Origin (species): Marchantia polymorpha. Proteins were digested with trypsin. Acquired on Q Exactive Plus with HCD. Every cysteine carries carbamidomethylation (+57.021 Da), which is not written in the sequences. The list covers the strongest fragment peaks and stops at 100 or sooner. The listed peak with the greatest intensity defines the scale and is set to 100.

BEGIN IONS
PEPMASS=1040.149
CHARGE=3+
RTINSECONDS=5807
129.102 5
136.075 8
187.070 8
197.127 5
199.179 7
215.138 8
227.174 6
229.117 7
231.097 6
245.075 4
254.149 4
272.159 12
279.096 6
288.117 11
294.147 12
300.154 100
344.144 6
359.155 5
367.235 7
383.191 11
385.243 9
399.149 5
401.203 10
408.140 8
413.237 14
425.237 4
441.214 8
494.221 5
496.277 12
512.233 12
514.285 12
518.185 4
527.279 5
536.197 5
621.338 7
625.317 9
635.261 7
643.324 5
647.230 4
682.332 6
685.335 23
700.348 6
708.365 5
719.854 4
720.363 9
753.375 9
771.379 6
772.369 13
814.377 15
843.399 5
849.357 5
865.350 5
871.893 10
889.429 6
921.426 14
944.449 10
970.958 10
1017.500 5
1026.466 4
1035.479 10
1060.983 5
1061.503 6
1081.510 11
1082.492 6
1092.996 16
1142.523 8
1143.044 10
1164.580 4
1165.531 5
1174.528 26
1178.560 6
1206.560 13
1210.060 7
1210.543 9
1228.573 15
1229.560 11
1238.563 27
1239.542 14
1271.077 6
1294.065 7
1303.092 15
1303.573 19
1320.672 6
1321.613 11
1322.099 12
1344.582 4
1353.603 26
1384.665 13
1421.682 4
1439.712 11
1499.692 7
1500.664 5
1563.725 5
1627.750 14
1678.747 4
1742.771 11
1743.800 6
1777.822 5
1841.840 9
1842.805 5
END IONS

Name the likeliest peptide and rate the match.
1) ADLLTEGAYDEVVDGADGVFHTASPFFM[Oxidation]K (prob. 99%)

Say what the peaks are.
y1-H2O+: 129.10
imm. Y: 136.08
b2+: 187.07
int(LT-H2O): 197.13
int(LL-CO): 199.18
int(LT): 215.14
int(LL): 227.17
int(DL): 229.12
int(TE): 231.10
int(DE): 245.08
a3+: 272.16
int(YD): 279.10
int(TEG): 288.12
y2+: 294.15
b3+: 300.15
int(DEV): 344.14
int(TEGA): 359.16
a4+: 385.24
int(LTEG): 401.20
int(YDE): 408.14
b4+: 413.24
y3+: 441.21
b5-H2O+: 496.28
b5+: 514.29
y5-CH4SO+: 621.34
b6-H2O+: 625.32
b6+: 643.32
b7-H2O+: 682.33
y5+: 685.34
b7+: 700.35
y6-CH4SO+: 708.37
b8-H2O+: 753.38
b8+: 771.38
y6+: 772.37
y15++: 814.38
y7+: 843.40
y16++: 871.89
y17-CH4SO++: 889.43
y17++: 921.43
y8+: 944.45
y18++: 970.96
y19-H2O++: 1026.47
y19++: 1035.48
y9+: 1081.51
y20++: 1093.00
y21-CH4SO++: 1142.52
y10-CH4SO+: 1164.58
y21-H2O++: 1165.53
y21++: 1174.53
y23-CH4SO++: 1206.56
y10+: 1228.57
y23-H2O++: 1229.56
y23++: 1238.56
y24-H2O++: 1294.07
y12-CH4SO+: 1320.67
y25-H2O++: 1344.58
y25++: 1353.60
y12+: 1384.67
y13+: 1499.69
y15+: 1627.75
y16+: 1742.77
y17+: 1841.84